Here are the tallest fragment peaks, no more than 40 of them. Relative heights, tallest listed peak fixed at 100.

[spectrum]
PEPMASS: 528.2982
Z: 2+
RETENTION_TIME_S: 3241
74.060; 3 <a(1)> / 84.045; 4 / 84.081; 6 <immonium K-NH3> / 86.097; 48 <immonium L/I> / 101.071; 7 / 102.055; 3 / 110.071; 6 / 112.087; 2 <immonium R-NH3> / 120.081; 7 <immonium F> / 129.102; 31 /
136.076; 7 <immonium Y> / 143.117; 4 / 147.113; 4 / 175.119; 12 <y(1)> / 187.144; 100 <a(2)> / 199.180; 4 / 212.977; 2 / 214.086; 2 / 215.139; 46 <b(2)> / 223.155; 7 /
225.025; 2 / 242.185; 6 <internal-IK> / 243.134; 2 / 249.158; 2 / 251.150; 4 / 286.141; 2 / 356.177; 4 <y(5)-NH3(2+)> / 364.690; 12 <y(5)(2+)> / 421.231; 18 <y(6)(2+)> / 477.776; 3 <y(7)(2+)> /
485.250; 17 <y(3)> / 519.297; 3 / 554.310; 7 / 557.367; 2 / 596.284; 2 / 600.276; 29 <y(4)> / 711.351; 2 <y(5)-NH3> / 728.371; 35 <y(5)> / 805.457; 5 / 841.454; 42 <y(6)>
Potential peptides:
#1 TIIKDYFR (0.99)
Formula: C50H78N12O13; Calculated mass: 1054.5811 Da; Bond coverage: 6 of 7; Observed mass: 1054.582 Da; Residues whose order the peaks leave open: Y6-F7

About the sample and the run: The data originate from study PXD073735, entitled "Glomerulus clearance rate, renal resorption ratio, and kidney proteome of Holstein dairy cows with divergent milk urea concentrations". The sample comes from Bos taurus. Experimental condition: strain: German Holstein; material: kidney cortex and medulla; medium: total mixed ration, 15% crude protein. Cleaved with trypsin. Spectra were acquired on Q Exactive HF.